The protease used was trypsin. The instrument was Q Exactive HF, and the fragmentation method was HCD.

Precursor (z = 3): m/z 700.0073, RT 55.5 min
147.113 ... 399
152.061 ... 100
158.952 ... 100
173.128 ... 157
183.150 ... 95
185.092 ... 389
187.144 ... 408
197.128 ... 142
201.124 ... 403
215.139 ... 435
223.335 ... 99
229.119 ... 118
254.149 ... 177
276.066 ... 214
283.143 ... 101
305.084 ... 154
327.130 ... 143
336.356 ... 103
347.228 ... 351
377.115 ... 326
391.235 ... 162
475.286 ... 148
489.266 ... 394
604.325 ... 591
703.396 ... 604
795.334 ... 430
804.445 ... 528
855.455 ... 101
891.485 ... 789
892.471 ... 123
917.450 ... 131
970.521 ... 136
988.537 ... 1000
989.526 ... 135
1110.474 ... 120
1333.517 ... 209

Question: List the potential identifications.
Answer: LTGFTC[+57.0215]DLSDPSTVEQSLK, 0.99

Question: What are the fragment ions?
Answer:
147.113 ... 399 y1
152.061 ... 100 ?
158.952 ... 100 ?
173.128 ... 157 int(LS-CO)
183.150 ... 95 ?
185.092 ... 389 int(PS)
187.144 ... 408 a2
197.128 ... 142 b2-H2O
201.124 ... 403 int(LS)
215.139 ... 435 b2
223.335 ... 99 ?
229.119 ... 118 int(DL)
254.149 ... 177 b3-H2O
276.066 ... 214 int(C[+57.0215]D)
283.143 ... 101 ?
305.084 ... 154 ?
327.130 ... 143 ?
336.356 ... 103 ?
347.228 ... 351 y3
377.115 ... 326 int(TC[+57.0215]D)
391.235 ... 162 ?
475.286 ... 148 y4
489.266 ... 394 ?
604.325 ... 591 y5
703.396 ... 604 y6
795.334 ... 430 b7
804.445 ... 528 y7
855.455 ... 101 ?
891.485 ... 789 y8
892.471 ... 123 ?
917.450 ... 131 ?
970.521 ... 136 y9-H2O
988.537 ... 1000 y9
989.526 ... 135 ?
1110.474 ... 120 b10
1333.517 ... 209 ?

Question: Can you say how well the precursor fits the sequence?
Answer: The error is +3.1 ppm relative to the theoretical m/z of 700.0051.

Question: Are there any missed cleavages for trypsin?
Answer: Missed sites: 0.

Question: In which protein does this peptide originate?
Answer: Uncharacterized protein (SMACR_03553, A0A8S9A2I8), residues 98 to 116.

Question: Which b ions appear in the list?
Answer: b2, b7 and b10.